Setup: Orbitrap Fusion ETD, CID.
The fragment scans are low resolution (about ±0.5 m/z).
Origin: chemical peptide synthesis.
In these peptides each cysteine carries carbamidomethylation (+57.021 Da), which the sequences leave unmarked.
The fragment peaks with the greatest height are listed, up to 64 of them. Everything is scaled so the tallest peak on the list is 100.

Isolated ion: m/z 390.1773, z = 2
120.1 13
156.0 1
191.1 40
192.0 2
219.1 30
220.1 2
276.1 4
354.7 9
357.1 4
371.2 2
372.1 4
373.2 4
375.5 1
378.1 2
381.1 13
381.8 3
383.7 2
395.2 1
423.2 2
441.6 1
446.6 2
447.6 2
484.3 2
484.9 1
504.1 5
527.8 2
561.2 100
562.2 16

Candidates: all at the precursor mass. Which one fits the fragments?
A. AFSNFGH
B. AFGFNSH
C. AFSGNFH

Pick B, AFGFNSH.

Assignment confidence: high
Assigned peaks: {"120.1": "imm F", "156.0": "y1", "191.1": "a2", "219.1": "b2", "276.1": "b3", "354.7": "y6 2+", "357.1": "y3", "381.1": "p-H2O 2+", "423.2": "b4", "504.1": "y4", "561.2": "y5", "562.2": "y5 M+1"}